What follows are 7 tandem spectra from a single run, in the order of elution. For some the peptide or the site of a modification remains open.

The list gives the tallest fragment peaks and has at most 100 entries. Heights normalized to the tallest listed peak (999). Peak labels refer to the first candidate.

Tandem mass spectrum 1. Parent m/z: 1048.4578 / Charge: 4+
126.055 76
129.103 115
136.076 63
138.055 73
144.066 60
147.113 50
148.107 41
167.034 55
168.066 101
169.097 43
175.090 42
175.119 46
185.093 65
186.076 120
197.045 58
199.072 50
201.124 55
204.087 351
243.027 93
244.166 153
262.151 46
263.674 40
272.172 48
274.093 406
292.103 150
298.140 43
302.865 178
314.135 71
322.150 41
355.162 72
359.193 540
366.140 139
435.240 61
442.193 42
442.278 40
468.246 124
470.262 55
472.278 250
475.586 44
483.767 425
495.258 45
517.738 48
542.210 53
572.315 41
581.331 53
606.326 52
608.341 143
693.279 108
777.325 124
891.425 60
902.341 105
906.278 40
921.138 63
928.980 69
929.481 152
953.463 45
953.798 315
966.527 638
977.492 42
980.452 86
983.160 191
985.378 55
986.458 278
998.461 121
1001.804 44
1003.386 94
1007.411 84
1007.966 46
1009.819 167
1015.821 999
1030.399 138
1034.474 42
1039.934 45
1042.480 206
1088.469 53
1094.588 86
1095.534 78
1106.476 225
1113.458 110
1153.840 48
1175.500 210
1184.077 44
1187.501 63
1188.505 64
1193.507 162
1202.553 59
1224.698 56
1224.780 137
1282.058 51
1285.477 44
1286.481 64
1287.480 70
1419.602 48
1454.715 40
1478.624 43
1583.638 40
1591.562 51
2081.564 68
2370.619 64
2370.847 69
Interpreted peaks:
- 147.113: y1
- 359.193: y3
- 472.278: y4
- 435.240: y8++
- 966.527: y9
- 483.767: y9++
- 1094.588: y10
- 1454.715: y14
- 998.461: y19++
- 169.097: b2
- 1007.411: b10
- 1106.476: b11
- 1193.507: b12
- 1419.602: b14
- 129.103: y1-H2O
- 606.326: b7-H3PO4
- 1088.469: b11-H2O
- 1095.534: b12-H3PO4
- 1175.500: b12-H2O
- 298.140: internal PAE
- 314.135: internal SPE
- 355.162: internal EQP
- 442.193: internal PESQ
- 495.258: internal PPNSV
- 542.210: internal PAEED
- 608.341: internal PPNSVL
Call: APT[Phospho]PVSASSEVSPESQEDSETPAEEDSGSEQPPNSVLPDK, possible, 45% or APTPVS[Phospho]ASSEVSPESQEDSETPAEEDSGSEQPPNSVLPDK, unlikely, 20% or APTPVSAS[Phospho]SEVSPESQEDSETPAEEDSGSEQPPNSVLPDK, unlikely, 10% or APTPVSASS[Phospho]EVSPESQEDSETPAEEDSGSEQPPNSVLPDK, unlikely, 10%
Too few site-determining ions to place the modification firmly.

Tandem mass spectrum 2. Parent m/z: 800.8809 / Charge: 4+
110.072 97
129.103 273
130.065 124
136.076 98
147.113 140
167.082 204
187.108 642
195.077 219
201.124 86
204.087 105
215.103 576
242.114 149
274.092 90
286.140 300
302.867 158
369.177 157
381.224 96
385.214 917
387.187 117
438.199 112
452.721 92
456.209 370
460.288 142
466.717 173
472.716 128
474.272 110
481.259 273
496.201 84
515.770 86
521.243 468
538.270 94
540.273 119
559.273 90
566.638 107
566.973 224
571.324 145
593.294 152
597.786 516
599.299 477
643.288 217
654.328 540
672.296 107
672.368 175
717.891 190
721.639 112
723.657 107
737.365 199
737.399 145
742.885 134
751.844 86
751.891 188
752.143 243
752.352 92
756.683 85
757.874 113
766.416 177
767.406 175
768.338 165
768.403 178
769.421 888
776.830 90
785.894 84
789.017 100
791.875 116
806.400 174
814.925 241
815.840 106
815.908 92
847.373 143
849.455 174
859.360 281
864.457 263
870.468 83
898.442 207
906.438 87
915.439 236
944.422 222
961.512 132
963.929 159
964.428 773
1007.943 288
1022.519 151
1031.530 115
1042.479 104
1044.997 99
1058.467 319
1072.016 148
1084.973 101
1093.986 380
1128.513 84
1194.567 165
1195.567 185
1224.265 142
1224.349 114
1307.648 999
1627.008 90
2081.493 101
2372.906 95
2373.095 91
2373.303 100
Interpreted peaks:
- 147.113: y1
- 381.224: y3
- 767.406: y7
- 864.457: y8
- 961.512: y9
- 481.259: y9++
- 1128.513: y10
- 540.273: b9++
- 1194.567: b10
- 597.786: b10++
- 1307.648: b11
- 654.328: b11++
- 129.103: y1-H2O
- 515.770: y10-H3PO4++
- 717.891: y14-H3PO4++
- 757.874: y14-H2O++
- 766.416: y15-H3PO4++
- 806.400: y15-H2O++
- 898.442: y17-H3PO4++
- 737.365: b13-H3PO4++
- 785.894: b14-H3PO4++
- 286.140: internal TSP
- 387.187: internal PTTS
- 110.072: H immonium
- 1195.567: b10 isotope
Call: VKEVHDELEDLPS[Phospho]PPPPLS[Phospho]PPPTTSPHK, likely, 80% or VKEVHDELEDLPS[Phospho]PPPPLSPPPTTS[Phospho]PHK, unlikely, 10%
Too few site-determining ions to place the modification firmly.

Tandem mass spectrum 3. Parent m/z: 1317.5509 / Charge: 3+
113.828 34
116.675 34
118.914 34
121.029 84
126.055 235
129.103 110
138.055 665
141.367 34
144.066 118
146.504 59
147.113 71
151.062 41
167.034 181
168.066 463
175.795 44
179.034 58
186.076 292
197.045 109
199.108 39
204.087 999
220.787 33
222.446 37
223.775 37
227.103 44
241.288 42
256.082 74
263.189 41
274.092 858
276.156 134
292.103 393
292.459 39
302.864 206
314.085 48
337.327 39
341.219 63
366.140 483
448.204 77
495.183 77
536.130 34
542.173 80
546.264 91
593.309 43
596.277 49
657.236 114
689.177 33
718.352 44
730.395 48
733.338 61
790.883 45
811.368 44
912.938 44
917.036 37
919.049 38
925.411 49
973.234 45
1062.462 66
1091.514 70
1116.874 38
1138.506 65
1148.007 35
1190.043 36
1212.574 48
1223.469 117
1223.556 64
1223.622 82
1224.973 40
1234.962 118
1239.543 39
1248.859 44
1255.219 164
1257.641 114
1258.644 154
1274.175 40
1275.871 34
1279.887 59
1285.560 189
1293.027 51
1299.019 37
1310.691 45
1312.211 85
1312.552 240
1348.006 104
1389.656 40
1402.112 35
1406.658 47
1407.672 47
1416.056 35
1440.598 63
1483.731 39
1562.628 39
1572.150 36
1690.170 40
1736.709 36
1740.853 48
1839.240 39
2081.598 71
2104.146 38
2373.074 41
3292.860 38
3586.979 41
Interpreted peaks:
- 147.113: y1
- 276.156: y2
- 448.204: y4
- 730.395: b7
- 1257.641: b12
- 1483.731: b14
- 912.938: b17++
- 129.103: y1-H2O
- 1258.644: b12 isotope
Call: KC[Carbamidomethyl]TIAGVAYGHVPEPEDYGC[Carbamidomethyl]SPDEWQNS[Phospho]QFGDEK, possible, 50% or KC[Carbamidomethyl]TIAGVAYGHVPEPEDYGC[Carbamidomethyl]S[Phospho]PDEWQNSQFGDEK, unlikely, 5%
Too few site-determining ions to place the modification firmly.

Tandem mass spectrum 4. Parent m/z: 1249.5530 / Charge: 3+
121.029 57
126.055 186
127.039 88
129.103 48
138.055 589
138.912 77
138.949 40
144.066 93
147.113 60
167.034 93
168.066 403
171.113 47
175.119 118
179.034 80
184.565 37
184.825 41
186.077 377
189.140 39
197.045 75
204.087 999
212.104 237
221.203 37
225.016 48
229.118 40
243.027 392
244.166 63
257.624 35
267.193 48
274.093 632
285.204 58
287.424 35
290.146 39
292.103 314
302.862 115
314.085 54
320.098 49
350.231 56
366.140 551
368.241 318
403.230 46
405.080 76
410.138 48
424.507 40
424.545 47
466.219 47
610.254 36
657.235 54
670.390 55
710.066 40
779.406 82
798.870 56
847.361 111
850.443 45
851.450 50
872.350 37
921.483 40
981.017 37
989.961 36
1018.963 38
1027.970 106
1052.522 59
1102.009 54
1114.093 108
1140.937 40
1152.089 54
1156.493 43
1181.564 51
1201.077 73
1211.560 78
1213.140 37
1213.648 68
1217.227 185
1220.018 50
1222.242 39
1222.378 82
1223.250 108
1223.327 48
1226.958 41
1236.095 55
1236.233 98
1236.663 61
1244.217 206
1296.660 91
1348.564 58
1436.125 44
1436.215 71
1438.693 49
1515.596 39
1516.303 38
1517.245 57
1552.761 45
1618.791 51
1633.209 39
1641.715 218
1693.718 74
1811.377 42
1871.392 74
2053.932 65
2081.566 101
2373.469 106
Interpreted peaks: no assignments
Call: unknown

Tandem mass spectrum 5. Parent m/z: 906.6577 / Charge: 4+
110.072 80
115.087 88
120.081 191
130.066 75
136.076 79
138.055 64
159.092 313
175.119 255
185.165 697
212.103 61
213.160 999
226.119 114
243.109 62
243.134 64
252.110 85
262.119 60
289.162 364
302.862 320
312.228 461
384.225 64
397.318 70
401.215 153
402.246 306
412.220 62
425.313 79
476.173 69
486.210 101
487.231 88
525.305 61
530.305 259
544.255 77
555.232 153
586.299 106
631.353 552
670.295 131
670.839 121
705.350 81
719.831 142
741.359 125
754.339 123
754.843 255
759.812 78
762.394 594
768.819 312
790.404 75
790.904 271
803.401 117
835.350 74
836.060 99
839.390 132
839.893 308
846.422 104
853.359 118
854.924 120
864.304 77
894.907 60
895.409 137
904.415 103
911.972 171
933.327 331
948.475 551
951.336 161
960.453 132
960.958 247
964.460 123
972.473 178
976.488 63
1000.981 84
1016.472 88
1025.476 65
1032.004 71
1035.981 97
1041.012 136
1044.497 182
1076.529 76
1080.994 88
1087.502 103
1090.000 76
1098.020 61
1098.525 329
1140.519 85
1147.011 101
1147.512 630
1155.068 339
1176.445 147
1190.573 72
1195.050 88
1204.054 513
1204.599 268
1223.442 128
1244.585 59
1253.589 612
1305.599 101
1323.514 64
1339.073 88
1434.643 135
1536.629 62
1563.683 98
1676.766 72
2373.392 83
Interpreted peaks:
- 175.119: y1
- 289.162: y2
- 402.246: y3
- 530.305: y4
- 631.353: y5
- 762.394: y6
- 948.475: y7
- 1076.529: y8
- 1190.573: y9
- 1305.599: y10
- 1434.643: y11
- 1563.683: y12
- 1676.766: y13
- 972.473: y16++
- 1000.981: y17++
- 1044.497: y18++
- 252.110: b2
- 486.210: b4
- 864.304: b7
- 951.336: b8
- 476.173: b8++
- 1176.445: b10
- 1323.514: b11
- 1536.629: b13
- 768.819: b13++
- 1035.981: y18-NH3++
- 555.232: b5-H3PO4
- 853.359: b8-H3PO4
- 933.327: b8-H2O
- 670.295: b12-H3PO4++
- 719.831: b13-H3PO4++
- 759.812: b13-H2O++
- 212.103: internal GPG
- 487.231: internal PQFN
- 586.299: internal PQFNV
- 110.072: H immonium
- 120.081: F immonium
- 159.092: W immonium
Call: HNSFS[Phospho]PNSPQFNVSGPGLLEEDNQWMTQINR, probable, 95%

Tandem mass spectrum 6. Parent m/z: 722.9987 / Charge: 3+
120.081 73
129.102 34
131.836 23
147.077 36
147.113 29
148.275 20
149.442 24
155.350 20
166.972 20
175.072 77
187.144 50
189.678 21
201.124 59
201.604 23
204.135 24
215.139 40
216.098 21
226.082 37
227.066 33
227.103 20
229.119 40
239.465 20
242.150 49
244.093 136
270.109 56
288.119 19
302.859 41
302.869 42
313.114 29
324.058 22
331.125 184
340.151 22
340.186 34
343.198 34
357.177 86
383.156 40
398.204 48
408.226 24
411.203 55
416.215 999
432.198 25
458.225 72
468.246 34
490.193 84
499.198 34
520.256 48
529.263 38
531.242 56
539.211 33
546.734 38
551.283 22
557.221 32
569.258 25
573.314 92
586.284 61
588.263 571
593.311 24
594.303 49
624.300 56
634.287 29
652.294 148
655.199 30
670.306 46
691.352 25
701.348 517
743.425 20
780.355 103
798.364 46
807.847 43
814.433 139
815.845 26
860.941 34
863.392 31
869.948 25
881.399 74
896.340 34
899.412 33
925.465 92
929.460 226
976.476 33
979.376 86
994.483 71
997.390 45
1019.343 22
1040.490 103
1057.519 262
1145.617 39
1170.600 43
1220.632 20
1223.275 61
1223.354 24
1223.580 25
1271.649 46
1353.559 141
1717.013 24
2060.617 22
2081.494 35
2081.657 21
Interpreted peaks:
- 147.113: y1
- 416.215: y4
- 531.242: y5
- 588.263: y6
- 701.348: y7
- 814.433: y8
- 929.460: y9
- 1057.519: y10
- 529.263: y10++
- 1170.600: y11
- 1271.649: y12
- 869.948: y16++
- 655.199: b6
- 896.340: b8
- 997.390: b9
- 1353.559: b12
- 129.102: y1-H2O
- 398.204: y4-H2O
- 1040.490: y10-NH3
- 520.256: y10-H2O++
- 691.352: y13-H2O++
- 860.941: y16-H2O++
- 244.093: b3-H3PO4
- 324.058: b3-H2O
- 331.125: b4-H3PO4
- 557.221: b6-H3PO4
- 670.306: b7-H3PO4
- 798.364: b8-H3PO4
- 899.412: b9-H3PO4
- 979.376: b9-H2O
- 147.077: internal SS-CO
- 175.072: internal SS
- 187.144: internal TL-CO
- 201.124: internal DI-CO
- 215.139: internal TL
- 227.103: internal PE
- 229.119: internal DI
- 242.150: internal LQ
- 270.109: internal GDP
- 340.186: internal PEL
- 343.198: internal LQT
- 357.177: internal LQD
- 458.225: internal TLQD
- 468.246: internal PELQ
Call: S[Phospho]SSSPELQTLQDILGDPGDK, likely, 65% or SSS[Phospho]SPELQTLQDILGDPGDK, unlikely, 20% or SSSS[Phospho]PELQTLQDILGDPGDK, unlikely, 10%
Too few site-determining ions to place the modification firmly.

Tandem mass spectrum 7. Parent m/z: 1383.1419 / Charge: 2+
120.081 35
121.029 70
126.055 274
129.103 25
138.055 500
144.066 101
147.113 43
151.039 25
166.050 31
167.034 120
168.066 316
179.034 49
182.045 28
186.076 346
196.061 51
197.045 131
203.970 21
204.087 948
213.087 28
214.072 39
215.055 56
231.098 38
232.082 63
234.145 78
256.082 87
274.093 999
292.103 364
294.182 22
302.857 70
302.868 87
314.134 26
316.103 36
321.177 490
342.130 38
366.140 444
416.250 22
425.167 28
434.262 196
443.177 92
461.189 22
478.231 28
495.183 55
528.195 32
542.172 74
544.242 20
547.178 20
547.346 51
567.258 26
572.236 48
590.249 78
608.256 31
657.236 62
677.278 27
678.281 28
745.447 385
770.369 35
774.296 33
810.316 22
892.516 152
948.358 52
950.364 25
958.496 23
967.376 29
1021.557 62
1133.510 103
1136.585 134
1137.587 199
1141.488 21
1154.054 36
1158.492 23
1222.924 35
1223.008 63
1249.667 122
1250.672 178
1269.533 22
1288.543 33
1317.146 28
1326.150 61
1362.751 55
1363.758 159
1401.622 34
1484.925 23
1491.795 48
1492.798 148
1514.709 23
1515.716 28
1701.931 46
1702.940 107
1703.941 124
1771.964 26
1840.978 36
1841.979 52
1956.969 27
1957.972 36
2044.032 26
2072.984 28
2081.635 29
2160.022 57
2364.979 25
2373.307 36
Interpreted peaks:
- 147.113: y1
- 234.145: y2
- 321.177: y3
- 434.262: y4
- 547.346: y5
- 745.447: y7
- 892.516: y8
- 1021.557: y9
- 1136.585: y10
- 1249.667: y11
- 1362.751: y12
- 1491.795: y13
- 1701.931: y15
- 231.098: b2
- 461.189: b4
- 608.256: b5
- 810.316: b7
- 129.103: y1-H2O
- 416.250: y4-H2O
- 213.087: b2-H2O
- 342.130: b3-H2O
- 443.177: b4-H2O
- 590.249: b5-H2O
- 677.278: b6-H2O
- 120.081: F immonium
- 1250.672: y11 isotope
Call: ETETFSDSS[Phospho]PIEIIDEFPTLISSK, likely, 70% or ETETFSDS[Phospho]SPIEIIDEFPTLISSK, unlikely, 30%
Too few site-determining ions to place the modification firmly.

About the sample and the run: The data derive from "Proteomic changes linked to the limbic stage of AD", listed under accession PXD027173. Sampled organism(s): Homo sapiens. Cryostat sections lysed in SDS/DTT, alkylated, ethanol precipitated; lysines chemically acetylated with NAS-d3 for global/acetylome, or Fe(III)-IMAC phosphopeptide enrichment; tryptic digestion; nanoLC C18 on Q Exactive HF-X, top20 or top15 DDA. Recorded for this sample: material: brain tissue, entorhinal cortex; clinical group: Alzheimer's disease (Braak stage III-IV); extract: Fe(III)-IMAC phosphopeptide enrichment. Digestion enzyme: trypsin. The peptide ions were fragmented by HCD.